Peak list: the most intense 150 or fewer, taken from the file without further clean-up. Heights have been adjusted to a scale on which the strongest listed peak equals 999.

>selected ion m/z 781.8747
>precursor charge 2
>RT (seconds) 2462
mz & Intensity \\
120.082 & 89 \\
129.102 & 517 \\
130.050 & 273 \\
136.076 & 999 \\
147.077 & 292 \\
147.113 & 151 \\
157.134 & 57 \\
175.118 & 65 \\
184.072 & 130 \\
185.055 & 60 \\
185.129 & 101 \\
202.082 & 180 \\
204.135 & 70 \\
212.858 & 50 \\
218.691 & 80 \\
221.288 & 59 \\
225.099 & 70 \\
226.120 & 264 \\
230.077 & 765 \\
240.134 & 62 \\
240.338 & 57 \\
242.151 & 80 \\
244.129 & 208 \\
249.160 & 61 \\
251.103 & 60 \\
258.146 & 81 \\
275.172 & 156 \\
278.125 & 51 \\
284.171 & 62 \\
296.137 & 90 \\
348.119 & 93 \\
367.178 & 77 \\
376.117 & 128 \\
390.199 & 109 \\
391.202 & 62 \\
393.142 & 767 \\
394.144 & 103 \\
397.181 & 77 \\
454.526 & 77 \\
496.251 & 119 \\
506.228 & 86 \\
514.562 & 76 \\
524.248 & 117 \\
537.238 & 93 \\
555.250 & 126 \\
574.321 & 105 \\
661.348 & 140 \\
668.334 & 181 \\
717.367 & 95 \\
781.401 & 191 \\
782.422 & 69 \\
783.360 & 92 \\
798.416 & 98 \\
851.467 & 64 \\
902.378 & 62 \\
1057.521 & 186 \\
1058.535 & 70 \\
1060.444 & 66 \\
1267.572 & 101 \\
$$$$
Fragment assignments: y1 +Q at 147.077; y2 +K at 275.172; y3 +D at 390.199; y5 +AI at 574.321; y6 +S at 661.348; y7 +H at 798.416; y10 +STA at 1057.521; b2 +ND at 230.077; b3 +Y at 393.142; b4 +L at 506.228; y1-NH3 at 130.050; y2-NH3 at 258.146; b3-NH3 at 376.117; a2 at 202.082; int(AI-CO) at 157.134; int(AI) at 185.129; int(HS) at 225.099; int(DK) at 244.129; int(AHS-H2O) at 278.125; int(AHS) at 296.137; int(STAH) at 397.181; imm(Y) at 136.076; y3 13C at 391.202; b3 13C at 394.144
Hits:
* NDYLSTAHSAIDKQ: very strong
Elemental formula: C66H103N19O25; Monoisotopic mass: 1561.7372 Da; Intensity explained: 58%; Species: Proteus mirabilis; Precursor neutral mass: 1561.735 Da

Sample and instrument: Organisms in this study: Candida albicans and Proteus mirabilis HI4320. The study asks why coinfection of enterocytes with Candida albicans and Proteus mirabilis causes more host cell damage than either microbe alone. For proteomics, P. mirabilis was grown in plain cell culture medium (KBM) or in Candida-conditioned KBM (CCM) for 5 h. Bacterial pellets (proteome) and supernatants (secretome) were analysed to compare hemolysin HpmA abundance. Protease for the digest: trypsin. Note that the instrument was Q Exactive HF.